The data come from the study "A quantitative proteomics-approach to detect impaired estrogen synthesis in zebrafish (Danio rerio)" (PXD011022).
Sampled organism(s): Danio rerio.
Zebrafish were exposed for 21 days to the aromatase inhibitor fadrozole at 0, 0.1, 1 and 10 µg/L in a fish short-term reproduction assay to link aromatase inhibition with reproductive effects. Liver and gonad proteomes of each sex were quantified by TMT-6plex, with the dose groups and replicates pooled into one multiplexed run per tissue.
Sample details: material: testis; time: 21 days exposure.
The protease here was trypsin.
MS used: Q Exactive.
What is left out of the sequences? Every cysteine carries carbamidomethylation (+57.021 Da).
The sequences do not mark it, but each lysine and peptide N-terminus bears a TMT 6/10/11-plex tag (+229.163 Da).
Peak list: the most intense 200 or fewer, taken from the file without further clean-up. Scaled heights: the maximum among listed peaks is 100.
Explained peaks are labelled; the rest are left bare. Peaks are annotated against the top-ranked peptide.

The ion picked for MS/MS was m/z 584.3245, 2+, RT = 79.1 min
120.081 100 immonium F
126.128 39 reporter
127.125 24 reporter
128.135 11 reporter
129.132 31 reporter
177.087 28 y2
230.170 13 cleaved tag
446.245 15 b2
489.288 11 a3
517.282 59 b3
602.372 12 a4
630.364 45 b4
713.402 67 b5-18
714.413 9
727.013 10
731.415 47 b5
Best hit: DTALTFLSA
Posterior probability: 0.99
Not ruled out: none in contention
Formula: C50[13C]4H87N10[15N]O17
Explained intensity: 96%
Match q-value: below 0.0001